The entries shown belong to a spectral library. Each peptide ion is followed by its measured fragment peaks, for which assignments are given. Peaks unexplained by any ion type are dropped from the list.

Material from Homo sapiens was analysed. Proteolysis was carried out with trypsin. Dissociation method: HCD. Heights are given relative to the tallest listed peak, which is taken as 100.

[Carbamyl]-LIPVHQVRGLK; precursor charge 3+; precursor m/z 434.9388
110.072 <36> Imm-H
129.102 <78> a1
130.087 <20> y1-NH3
147.113 <24> y1
157.097 <48> b1
169.134 <24> internal PV-CO
197.129 <8> internal PV
237.136 <3> internal VH
260.198 <3> y2
270.182 <5> b2
334.187 <6> internal PVH
345.214 <18> y9³⁺
410.746 <7> y7-NH3²⁺
419.257 <65> y7²⁺
468.792 <18> y8²⁺
473.320 <6> y4
508.809 <8> y9-NH3²⁺
517.318 <100> y9²⁺
573.862 <13> y10²⁺
683.421 <3> y6-NH3
700.448 <26> y6
837.508 <31> y7
936.574 <6> y8
Estimated confidence: confident, 99%

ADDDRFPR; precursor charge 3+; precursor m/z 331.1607
112.088 <11> Imm-R-NH3
120.082 <6> Imm-F
158.094 <6> y1-NH3
159.078 <23> a2
175.120 <52> y1
187.072 <15> b2
231.062 <6> internal DD
255.147 <8> y2-NH3
272.173 <20> y2
288.176 <49> y4²⁺
337.175 <5> y5-NH3²⁺
345.690 <95> y5²⁺
394.690 <5> y6-NH3²⁺
403.203 <60> y6²⁺
419.246 <15> y3
452.206 <8> y7-NH3²⁺
460.717 <100> y7²⁺
502.192 <4> internal DDDR
558.319 <6> y4-NH3
673.344 <6> y5-NH3
Estimated confidence: confident, 99%